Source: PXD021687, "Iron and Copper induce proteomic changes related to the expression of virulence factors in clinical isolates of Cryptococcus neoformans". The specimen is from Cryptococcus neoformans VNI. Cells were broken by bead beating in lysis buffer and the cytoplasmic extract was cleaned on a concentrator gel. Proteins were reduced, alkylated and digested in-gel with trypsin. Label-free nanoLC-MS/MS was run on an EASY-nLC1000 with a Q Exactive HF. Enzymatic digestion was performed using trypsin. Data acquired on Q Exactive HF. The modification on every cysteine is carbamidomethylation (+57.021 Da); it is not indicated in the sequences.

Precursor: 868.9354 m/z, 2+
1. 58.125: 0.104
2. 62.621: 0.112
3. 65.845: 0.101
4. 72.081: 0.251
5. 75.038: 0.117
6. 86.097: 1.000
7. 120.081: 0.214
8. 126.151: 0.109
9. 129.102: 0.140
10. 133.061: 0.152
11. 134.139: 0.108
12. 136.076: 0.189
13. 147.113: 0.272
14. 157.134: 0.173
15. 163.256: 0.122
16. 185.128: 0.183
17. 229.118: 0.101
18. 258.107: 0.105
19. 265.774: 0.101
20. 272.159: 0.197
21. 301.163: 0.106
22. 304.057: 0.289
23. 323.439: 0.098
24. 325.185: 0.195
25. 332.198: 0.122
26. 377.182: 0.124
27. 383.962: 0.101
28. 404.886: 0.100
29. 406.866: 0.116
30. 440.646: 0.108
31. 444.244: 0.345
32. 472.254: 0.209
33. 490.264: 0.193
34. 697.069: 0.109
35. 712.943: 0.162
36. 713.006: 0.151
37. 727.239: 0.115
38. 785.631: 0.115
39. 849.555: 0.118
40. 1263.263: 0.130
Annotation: y1 +K at 147.11, y4 +PAE at 444.24, b2 +AL at 185.13, b3 +S at 272.16, b5 +AF at 490.26, y1-H2O at 129.10, b4-H2O at 325.19, b5-H2O at 472.25, a2 at 157.13, AFL internal at 332.20, Imm-L/I at 86.10, Imm-F at 120.08
Shortlist: {"ALSAFLNEWFNPAEK": "90%"}
Modified residues: none
Calculated monoisotopic mass: 1735.8570 Da
Matched intensity: 47%
Bonds covered: 5 of 14
Protein match: Aminotransferase class I/classII large domain-containing protein (CNAG_01865, J9VXD3)
Location: 199-213
Measured neutral mass: 1735.856 Da